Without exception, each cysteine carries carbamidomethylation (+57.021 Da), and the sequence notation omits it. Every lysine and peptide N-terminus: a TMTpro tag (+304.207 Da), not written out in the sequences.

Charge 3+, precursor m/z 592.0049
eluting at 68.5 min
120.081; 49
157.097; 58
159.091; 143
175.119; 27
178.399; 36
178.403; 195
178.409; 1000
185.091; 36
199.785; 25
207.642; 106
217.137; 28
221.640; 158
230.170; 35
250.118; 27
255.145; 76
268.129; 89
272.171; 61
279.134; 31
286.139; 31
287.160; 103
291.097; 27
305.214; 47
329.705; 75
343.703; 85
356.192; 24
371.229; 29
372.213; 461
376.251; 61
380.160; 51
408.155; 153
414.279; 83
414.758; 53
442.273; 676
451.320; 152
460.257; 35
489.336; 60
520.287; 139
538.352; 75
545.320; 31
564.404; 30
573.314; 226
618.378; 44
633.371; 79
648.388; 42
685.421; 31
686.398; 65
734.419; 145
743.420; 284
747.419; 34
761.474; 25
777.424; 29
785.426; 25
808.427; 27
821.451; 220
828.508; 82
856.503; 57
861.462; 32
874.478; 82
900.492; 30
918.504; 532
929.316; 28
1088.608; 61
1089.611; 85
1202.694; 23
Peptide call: HMLGLPSTLFTPR
Confidence: very high
Formula: C75[13C]7H133N19[15N]2O20S
Calculated monoisotopic mass: 1772.9932 Da
Source protein: Dual specificity mitogen-activated protein kinase kinase 7 (MAP2K7, O14733)
Protein's organism: Homo sapiens
Fragment assignments: y1 (175.119); y2 (272.171); y4 (520.287); y5 (633.371); y6 (734.419); y7 (821.451); y8 (918.504); y10 (1088.608); b1 (442.273); b1++ (221.640); b2 (573.314); b2++ (287.160); b3 (686.398); b3++ (343.703); b4 (743.420); b4++ (372.213); b5 (856.503); y2-NH3 (255.145); y3-NH3 (356.192); y8-H2O (900.492); a1 (414.279); a2 (545.320); a5 (828.508); int(PS-CO) (157.097); int(PS) (185.091); int(PST-H2O) (268.129); int(PST) (286.139); Imm-F (120.081); cleaved tag (305.214)

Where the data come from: The analysed material came from Homo sapiens. Proteolysis was carried out with trypsin. Tandem mass spectra were obtained on Orbitrap Fusion Lumos by means of HCD fragmentation.